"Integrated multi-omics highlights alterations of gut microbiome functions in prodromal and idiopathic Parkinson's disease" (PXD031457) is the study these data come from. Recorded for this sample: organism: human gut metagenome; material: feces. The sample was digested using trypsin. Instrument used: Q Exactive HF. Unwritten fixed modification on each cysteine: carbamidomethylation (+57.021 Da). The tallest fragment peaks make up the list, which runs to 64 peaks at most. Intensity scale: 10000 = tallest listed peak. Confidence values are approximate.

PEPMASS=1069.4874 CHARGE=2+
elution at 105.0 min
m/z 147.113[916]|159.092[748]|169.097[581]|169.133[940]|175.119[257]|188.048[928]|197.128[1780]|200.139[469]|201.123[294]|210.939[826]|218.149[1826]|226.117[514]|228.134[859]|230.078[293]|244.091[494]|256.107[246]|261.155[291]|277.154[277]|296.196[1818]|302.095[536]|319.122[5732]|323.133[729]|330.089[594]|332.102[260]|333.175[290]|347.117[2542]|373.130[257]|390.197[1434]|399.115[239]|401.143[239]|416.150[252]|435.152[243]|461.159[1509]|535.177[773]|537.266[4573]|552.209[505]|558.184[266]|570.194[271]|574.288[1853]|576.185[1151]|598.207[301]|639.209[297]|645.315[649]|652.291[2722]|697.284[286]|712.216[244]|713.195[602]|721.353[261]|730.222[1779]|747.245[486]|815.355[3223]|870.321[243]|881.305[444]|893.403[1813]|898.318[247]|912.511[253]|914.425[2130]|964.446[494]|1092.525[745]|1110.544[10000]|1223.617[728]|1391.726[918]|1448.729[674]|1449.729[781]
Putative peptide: CWNDNGPAIPVVYDFGDAK
Confidence: 99%
Runners-up: none close
Modifications: only the fixed ones
Elemental formula: C96H136N24O30S
Explained intensity: 80%
Backbone bonds with an ion: 15 of 18
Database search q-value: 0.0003
Precursor neutral mass: 2136.960 Da
Order not shown by the fragments: C1-W2, P7-A8, P10-V11
Peak identities:
y(1)	147.113
y(2)	218.149
y(3)	333.175
y(4)	390.197
y(5)	537.266
y(6)	652.291
y(7)	815.355
y(8)	914.425
y(10)	1110.544
y(11)	1223.617
y(13)	1391.726
y(14)	1448.729
b(2)	347.117
b(3)	461.159
b(4)	576.185
b(6)	747.245
y(2)-H2O	200.139
y(2)-NH3	201.123
y(10)-H2O	1092.525
b(6)-NH3	730.222
b(8)-NH3	898.318
a(2)	319.122
int. PA	169.097
int. PV-CO	169.133
int. PV	197.128
int. GPA	226.117
int. ND	230.078
int. GDA	244.091
int. PVV	296.196
int. NDNG	401.143
int. DFGD	435.152
int. PVVYD	574.288
int. PVVYDF	721.353
immonium W	159.092
y(14) M+1	1449.729